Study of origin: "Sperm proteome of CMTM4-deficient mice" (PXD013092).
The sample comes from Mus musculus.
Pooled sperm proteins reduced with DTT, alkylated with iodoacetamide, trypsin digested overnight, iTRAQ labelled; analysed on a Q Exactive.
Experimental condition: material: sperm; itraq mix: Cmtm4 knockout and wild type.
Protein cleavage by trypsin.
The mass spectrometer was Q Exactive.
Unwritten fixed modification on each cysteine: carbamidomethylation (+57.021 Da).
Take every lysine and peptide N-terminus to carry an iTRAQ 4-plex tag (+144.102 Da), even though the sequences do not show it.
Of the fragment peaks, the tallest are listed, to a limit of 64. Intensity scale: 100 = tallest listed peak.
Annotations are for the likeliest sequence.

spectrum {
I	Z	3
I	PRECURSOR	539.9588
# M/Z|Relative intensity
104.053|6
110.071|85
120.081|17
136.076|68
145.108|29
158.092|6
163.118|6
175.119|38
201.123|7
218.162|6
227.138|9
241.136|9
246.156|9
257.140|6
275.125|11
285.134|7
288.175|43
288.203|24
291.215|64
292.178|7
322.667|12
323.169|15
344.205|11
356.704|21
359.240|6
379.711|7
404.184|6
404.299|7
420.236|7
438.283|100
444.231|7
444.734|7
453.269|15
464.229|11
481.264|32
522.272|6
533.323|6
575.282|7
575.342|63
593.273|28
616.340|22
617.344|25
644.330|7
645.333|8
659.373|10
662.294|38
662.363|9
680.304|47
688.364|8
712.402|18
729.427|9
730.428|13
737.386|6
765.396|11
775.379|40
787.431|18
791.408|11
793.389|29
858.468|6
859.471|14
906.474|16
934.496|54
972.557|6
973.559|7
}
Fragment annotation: [(291.215, "y1 +K"), (438.283, "y2 +F"), (575.342, "y3 +H"), (288.175, "y3^2"), (712.402, "y4 +H"), (356.704, "y4^2"), (246.156, "b1 +T"), (464.229, "b3 +SM"), (593.273, "b4 +E"), (680.304, "b5 +S"), (793.389, "b6 +L"), (906.474, "b7 +I"), (522.272, "b8^2 +H"), (662.294, "b5-18"), (775.379, "b6-18"), (218.162, "a1"), (765.396, "a6"), (201.123, "int. SL"), (257.140, "int. HF-28"), (275.125, "int. HH"), (285.134, "int. HF"), (104.053, "imm(M)"), (110.071, "imm(H)"), (120.081, "imm(F)"), (145.108, "whole tag")]
Putative IDs: {"TSMESLIHHFK": 0.99}
Modifications: only the fixed ones
Calculated mass: 1616.8588 Da
Intensity explained: 57%
Bonds covered: 9 of 10
Taxon: Mus musculus
Precursor neutral mass: 1616.855 Da
Residues the ladder does not order: S2-M3